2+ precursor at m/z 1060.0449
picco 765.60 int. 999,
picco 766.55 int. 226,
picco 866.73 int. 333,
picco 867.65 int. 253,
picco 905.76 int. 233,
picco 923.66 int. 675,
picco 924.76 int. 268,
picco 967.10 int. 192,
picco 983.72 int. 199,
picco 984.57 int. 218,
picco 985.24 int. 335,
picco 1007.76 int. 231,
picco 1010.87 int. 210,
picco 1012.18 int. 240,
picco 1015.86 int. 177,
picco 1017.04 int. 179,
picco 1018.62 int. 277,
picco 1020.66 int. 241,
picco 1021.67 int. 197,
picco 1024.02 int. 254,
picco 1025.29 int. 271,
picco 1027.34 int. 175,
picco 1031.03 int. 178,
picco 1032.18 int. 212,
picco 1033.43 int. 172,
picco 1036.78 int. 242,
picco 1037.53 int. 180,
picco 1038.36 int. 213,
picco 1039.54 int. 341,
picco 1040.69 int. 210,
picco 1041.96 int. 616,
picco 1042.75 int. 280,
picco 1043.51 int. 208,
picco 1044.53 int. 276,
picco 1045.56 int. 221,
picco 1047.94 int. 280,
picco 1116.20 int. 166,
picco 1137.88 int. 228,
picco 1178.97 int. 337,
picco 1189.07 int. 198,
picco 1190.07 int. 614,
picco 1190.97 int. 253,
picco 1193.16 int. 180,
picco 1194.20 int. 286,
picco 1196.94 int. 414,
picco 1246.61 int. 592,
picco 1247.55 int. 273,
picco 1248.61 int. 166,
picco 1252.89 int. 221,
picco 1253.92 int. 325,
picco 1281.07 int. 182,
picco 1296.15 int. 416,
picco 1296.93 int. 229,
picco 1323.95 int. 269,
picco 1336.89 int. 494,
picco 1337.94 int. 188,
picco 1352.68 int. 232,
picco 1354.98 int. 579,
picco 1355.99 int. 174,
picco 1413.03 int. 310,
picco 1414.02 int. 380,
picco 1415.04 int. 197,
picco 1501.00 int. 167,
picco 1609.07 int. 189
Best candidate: AAVGVLGDLADTLGTPAAGM[Oxidation]FR
Confidence in the match: probable
Precursor mass error: -1.3 ppm | Bond coverage: 8 of 21 | Measured neutral mass: 2118.075 Da
Peak labels: y7 = 765.60 | y8 = 866.73 | y9 = 923.66 | y10 = 1036.78 | y11 = 1137.88 | y12 = 1252.89 | y13 = 1323.95 | y16 = 1609.07 | b13 = 1196.94 | b14 = 1253.92 | b15 = 1354.98 | y7 isotope = 766.55 | y9 isotope = 924.76 | b15 isotope = 1355.99

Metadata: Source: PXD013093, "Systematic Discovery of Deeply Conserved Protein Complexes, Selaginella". Species: Selaginella moellendorffii. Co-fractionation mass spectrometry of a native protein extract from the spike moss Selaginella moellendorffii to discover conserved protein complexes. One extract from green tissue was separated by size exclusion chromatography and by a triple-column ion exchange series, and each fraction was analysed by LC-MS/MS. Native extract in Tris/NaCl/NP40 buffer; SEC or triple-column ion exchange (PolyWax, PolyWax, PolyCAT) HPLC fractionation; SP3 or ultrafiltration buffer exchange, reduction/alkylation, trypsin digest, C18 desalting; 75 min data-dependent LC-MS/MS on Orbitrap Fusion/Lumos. Sample conditions: run type: fraction series; material: green tissue; extract: native protein extract, size exclusion chromatography; fraction: SEC fraction 20. Digestion enzyme: trypsin. The instrument used was Orbitrap Fusion Lumos. Fragment masses are of low resolution, good to about 0.5 m/z.